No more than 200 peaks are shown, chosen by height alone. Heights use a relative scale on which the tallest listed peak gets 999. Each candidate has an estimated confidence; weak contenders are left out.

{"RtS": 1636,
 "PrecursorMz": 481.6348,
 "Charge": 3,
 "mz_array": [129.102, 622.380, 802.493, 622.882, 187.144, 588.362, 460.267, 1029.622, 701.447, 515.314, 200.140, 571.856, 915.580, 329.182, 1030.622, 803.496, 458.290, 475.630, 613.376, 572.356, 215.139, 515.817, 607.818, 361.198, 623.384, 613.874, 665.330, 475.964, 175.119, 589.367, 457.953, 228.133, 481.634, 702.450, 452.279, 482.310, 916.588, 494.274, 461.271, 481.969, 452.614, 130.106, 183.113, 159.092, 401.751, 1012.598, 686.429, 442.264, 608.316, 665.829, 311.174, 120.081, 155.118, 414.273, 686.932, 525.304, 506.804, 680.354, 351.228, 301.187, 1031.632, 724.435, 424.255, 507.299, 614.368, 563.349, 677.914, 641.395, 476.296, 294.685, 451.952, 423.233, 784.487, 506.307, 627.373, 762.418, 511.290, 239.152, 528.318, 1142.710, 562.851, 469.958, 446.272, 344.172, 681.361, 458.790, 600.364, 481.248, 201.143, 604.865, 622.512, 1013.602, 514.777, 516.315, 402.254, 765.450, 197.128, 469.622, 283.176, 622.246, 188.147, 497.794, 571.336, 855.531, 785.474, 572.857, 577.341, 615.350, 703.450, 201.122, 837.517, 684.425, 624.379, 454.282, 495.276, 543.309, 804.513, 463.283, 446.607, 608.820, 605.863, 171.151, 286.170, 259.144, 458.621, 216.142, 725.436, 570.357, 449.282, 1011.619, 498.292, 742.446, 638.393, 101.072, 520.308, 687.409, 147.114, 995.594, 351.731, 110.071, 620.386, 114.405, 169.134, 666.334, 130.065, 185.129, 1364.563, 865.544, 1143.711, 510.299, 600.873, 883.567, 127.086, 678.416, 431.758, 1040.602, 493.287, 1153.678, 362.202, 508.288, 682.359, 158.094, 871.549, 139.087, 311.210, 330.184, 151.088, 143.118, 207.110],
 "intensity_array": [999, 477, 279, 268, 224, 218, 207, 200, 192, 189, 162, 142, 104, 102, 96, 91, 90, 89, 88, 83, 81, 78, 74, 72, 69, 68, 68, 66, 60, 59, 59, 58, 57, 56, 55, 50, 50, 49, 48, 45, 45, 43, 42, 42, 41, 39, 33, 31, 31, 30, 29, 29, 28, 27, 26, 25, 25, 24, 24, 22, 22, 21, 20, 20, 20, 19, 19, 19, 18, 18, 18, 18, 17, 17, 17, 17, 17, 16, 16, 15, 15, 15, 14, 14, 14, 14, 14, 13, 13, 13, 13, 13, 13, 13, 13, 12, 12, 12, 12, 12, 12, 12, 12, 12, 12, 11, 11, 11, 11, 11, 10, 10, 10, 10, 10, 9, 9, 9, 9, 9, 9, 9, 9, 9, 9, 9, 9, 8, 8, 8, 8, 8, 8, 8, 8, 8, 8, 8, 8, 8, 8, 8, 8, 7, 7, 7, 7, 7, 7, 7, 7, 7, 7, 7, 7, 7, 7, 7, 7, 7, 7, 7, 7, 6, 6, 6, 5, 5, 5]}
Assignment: AKTLNLTLKVWR
Confidence in the match: 99%
Mods: none
Mass error: +3.9 ppm
Share of listed intensity explained: 70%
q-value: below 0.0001
From protein: 4Fe-4S ferredoxin iron-sulfur binding domain protein (Amuc_0984, B2UQS8)
Protein's organism: Akkermansia muciniphila
Ions assigned:
175.119,y1
361.198,y2
460.267,y3
588.362,y4
294.685,y4++
701.447,y5
351.228,y5++
802.493,y6
401.751,y6++
915.580,y7
458.290,y7++
1029.622,y8
515.314,y8++
1142.710,y9
571.856,y9++
622.380,y10++
686.429,y11++
457.953,y11+++
200.140,b2
301.187,b3
414.273,b4
528.318,b5
641.395,b6
742.446,b7
855.531,b8
158.094,y1-NH3
344.172,y2-NH3
571.336,y4-NH3
286.170,y4-NH3++
684.425,y5-NH3
784.487,y6-H2O
785.474,y6-NH3
1011.619,y8-H2O
1012.598,y8-NH3
506.307,y8-H2O++
506.804,y8-NH3++
562.851,y9-H2O++
563.349,y9-NH3++
613.376,y10-H2O++
677.914,y11-NH3++
183.113,b2-NH3
283.176,b3-H2O
510.299,b5-H2O
511.290,b5-NH3
624.379,b6-NH3
724.435,b7-H2O
837.517,b8-H2O
475.630,parent-H2O+++
481.634,parent+++
187.144,internal-TL-CO
197.128,internal-TL-H2O
215.139,internal-TL
228.133,internal-LN
311.174,internal-TLN-H2O
329.182,internal-TLN
442.264,internal-TLNL
159.092,imm(W)
188.147,internal-TL-CO iso1
201.143,b2 iso1
216.142,internal-TL iso1
330.184,internal-TLN iso1
351.731,y5++ iso1
362.202,y2 iso1
402.254,y6++ iso1
458.790,y7++ iso1
461.271,y3 iso1
475.964,parent-H2O+++ iso1
476.296,parent-H2O+++ iso2
481.969,parent+++ iso1
515.817,y8++ iso1
516.315,y8++ iso2
572.356,y9++ iso1
572.857,y9++ iso2
589.367,y4 iso1
613.874,y10-H2O++ iso1
622.882,y10++ iso1
623.384,y10++ iso2
678.416,y11-NH3++ iso1
686.932,y11++ iso1
702.450,y5 iso1
703.450,y5 iso2
725.436,b7-H2O iso1
803.496,y6 iso1
916.588,y7 iso1
1013.602,y8-NH3 iso1
1030.622,y8 iso1
1031.632,y8 iso2
1143.711,y9 iso1

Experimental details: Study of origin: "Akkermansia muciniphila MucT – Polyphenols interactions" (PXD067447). The biological material was derived from Akkermansia muciniphila ATCC BAA-835. The protein sample was treated with trypsin for digestion. Which instrument and fragmentation? Orbitrap Exploris 480 and HCD.